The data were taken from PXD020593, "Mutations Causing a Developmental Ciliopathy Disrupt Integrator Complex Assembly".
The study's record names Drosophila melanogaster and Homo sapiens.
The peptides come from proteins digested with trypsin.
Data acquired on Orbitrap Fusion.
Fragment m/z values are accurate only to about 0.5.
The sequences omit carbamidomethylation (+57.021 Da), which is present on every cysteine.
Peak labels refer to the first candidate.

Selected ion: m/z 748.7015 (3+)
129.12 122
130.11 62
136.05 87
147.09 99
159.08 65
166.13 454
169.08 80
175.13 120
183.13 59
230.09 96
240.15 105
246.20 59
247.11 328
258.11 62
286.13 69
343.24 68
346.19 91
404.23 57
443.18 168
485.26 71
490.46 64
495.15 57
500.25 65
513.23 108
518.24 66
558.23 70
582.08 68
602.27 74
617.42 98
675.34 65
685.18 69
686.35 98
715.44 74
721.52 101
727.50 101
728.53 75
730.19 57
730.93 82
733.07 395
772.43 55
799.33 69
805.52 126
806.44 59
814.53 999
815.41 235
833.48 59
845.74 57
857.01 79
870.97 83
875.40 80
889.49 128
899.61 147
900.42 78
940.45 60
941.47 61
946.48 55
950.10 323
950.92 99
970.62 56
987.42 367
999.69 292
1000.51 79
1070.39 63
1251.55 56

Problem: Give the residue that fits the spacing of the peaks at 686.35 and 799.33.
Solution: The observed gap, 112.98, agrees with the residue mass of leucine or isoleucine (L/I), 113.08.

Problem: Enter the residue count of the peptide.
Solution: 20 residues in total.

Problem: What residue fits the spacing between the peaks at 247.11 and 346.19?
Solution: Measured gap 99.08 versus residue mass 99.07: a match to valine (V).

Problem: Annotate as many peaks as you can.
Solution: y1 175.13; y3 443.18; y4 558.23; y5 686.35; y6 799.33; y14^2 814.53; y15^2 870.97; y16^2 899.61; y17^2 950.10; y18^2 999.69; b2 247.11; b3 346.19; b6 617.42; y12-H2O^2 721.52; y14-H2O^2 805.52; b2-NH3 230.09; imm W 159.08

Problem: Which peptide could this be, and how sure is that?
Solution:
- VM[+15.9949]VTGLPASGSWQDLKDHMR (almost certain)

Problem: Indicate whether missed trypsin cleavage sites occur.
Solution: The chain stayed uncut after K16, which makes 1.

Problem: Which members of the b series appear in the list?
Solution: b2, b3 and b6.

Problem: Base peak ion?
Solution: The signal at m/z 814.53 corresponds to y14^2, namely the last 14 residues (PASGSWQDLKDHMR), charge 2+.

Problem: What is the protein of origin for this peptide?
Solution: LD40489p (SF2, Q9V3W7, Drosophila melanogaster), residues 117 to 136.